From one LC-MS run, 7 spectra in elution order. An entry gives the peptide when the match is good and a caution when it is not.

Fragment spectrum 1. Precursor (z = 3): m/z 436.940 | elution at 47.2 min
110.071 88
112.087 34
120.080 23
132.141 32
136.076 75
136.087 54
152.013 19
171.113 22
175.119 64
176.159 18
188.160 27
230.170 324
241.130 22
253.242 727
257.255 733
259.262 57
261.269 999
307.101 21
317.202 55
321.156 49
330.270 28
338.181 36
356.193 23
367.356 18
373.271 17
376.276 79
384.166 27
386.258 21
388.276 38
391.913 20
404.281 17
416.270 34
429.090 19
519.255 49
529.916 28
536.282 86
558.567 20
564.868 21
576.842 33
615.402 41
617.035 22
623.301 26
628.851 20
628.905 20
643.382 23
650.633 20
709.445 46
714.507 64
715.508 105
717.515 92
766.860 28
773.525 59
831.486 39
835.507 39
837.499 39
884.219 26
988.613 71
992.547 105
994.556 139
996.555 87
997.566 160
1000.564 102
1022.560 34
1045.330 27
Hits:
* (tmt)-SVK(tmt)PTRY, very low
Neutral mass: 1307.798 Da
Labelled peaks:
  230.170 tag ion
  536.282 y(4)
  136.076 imm Y
  773.525 b(3)
  317.202 b(1)
  519.255 y(4)-NH3
  321.156 y(2)-NH3
  388.276 a(2)
  338.181 y(2)
  112.087 imm R-NH3
  416.270 b(2)

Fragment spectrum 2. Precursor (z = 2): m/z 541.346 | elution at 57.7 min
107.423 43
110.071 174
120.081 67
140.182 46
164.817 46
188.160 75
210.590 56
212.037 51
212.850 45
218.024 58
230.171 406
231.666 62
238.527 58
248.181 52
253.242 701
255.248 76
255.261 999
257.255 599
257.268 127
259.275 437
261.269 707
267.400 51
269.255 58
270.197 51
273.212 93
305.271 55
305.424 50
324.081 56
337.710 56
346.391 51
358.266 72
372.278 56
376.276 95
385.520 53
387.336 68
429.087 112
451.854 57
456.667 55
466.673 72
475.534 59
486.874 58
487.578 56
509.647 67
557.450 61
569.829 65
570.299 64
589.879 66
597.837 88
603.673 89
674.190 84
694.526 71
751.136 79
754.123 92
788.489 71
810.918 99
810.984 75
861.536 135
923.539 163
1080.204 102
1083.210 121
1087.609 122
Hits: no reliable match
Neutral mass: 1080.677 Da

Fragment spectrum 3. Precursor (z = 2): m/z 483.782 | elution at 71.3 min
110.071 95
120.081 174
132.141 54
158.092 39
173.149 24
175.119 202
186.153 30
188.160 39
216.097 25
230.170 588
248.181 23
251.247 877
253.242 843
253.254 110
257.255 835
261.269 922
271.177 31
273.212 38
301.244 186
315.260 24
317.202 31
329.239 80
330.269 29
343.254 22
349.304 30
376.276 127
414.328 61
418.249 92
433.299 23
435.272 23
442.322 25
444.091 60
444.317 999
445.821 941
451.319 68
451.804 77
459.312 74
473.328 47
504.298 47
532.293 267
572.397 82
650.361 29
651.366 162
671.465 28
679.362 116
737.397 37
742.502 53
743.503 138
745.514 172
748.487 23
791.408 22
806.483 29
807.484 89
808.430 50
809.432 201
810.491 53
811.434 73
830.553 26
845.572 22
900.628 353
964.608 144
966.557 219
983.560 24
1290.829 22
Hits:
* (tmt)-STGGFLR, low
Neutral mass: 965.549 Da
Labelled peaks:
  230.170 tag ion
  532.293 b(4)
  966.557 prec
  175.119 y(1)
  120.081 imm F
  651.366 a(5)
  679.362 b(5)
  418.249 b(2)
  504.298 a(4)
  158.092 y(1)-NH3
  271.177 y(2)-NH3
  317.202 b(1)
  650.361 y(6)
  435.272 y(3)

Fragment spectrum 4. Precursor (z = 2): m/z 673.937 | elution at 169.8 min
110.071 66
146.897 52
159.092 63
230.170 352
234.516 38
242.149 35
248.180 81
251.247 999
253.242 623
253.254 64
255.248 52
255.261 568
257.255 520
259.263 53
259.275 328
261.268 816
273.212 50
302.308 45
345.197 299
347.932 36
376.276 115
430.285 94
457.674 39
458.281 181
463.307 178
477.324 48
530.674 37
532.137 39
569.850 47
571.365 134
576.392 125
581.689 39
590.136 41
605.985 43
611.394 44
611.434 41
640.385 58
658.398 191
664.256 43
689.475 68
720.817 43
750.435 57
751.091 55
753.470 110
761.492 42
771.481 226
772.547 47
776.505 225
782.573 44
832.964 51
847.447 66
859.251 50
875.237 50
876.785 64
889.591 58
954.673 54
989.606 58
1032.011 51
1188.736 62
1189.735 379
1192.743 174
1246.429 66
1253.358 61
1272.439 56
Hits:
* (tmt)-DLISLISK(tmt), high
* (tmt)-DIISLLSK(tmt), very low
Formula: C56[13C]8H113N11[15N]2O17
Calculated monoisotopic mass: 1345.8586 Da
Intensity explained: 27%
Bonds covered: 7 of 7
Neutral mass: 1345.859 Da
Order not shown by the fragments: none
Labelled peaks for the first candidate:
  230.170 tag ion
  345.197 b(1)
  771.481 b(5)
  776.505 y(5)
  658.398 b(4)
  458.281 b(2)
  463.307 y(2)
  571.365 b(3)
  576.392 y(3)
  376.276 y(1)
  753.470 b(5)-H2O
  430.285 a(2)
  689.475 y(4)
  889.591 y(6)
  640.385 b(4)-H2O

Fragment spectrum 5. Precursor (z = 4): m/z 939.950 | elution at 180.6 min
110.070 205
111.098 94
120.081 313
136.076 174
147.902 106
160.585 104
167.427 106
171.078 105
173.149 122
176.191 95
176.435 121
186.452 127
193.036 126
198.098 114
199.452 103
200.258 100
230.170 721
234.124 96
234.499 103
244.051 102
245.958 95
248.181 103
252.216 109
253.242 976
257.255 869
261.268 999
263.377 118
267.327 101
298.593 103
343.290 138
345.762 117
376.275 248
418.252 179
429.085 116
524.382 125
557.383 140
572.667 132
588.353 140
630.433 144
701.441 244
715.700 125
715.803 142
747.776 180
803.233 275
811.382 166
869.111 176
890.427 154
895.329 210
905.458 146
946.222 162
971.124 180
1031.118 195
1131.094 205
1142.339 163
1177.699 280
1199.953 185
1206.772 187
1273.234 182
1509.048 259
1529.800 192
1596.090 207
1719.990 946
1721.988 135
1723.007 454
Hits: not identified
Neutral mass: 3755.771 Da

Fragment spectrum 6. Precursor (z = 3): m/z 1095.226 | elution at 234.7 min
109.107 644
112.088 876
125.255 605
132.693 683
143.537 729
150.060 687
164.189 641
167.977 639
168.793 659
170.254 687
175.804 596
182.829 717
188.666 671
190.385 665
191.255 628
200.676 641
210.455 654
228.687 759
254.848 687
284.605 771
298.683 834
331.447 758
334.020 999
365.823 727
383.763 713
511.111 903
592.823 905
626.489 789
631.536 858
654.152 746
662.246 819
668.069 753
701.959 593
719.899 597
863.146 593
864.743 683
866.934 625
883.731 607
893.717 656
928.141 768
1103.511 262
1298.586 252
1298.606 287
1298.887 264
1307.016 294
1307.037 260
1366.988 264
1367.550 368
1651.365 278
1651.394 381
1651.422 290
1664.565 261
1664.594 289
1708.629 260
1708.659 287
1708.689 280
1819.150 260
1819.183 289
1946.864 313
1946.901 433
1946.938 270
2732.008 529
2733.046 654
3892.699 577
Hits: unidentified
Neutral mass: 3282.656 Da

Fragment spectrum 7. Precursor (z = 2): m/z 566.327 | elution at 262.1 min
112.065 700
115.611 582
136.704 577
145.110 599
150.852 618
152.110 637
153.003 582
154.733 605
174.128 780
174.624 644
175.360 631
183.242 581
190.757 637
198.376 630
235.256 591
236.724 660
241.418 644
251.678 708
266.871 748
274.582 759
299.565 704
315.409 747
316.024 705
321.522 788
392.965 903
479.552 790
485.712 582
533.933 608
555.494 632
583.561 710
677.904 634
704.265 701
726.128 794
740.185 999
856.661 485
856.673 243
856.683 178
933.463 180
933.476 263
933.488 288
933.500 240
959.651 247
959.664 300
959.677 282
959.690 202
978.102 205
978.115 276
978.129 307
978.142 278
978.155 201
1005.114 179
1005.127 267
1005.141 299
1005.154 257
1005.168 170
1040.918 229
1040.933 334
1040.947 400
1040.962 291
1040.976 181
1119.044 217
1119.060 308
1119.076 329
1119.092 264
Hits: no confident match
Neutral mass: 1130.639 Da

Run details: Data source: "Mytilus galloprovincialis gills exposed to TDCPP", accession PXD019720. Biological source: Mytilus galloprovincialis. Experimental condition: run type: fraction series; material: gills; mixed conditions: control, solvent control (acetone) and TDCPP 10 µg/L at 7 and 28 days; extract: high pH reversed-phase peptide fraction; fraction: fraction 7. Cleaved with trypsin. Acquisition instrument: LTQ Orbitrap Elite.